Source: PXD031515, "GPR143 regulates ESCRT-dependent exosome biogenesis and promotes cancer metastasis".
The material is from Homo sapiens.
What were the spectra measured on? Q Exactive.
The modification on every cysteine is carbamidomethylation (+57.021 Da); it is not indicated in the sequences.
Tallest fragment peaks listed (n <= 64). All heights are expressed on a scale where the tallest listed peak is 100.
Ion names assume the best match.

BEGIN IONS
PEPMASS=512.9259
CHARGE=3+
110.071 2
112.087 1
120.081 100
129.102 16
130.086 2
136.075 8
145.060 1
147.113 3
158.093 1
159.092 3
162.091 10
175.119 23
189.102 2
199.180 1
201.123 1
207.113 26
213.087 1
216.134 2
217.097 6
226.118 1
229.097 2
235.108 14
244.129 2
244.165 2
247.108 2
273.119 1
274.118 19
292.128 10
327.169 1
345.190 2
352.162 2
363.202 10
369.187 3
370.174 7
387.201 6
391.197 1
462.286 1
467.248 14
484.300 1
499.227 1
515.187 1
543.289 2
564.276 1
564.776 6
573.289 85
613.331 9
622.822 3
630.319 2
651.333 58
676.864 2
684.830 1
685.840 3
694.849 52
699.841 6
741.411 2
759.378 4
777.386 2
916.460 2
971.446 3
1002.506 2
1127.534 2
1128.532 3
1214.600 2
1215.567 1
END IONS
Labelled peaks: nothing assigned
Candidate sequences: no reliable match
Precursor neutral mass: 1535.756 Da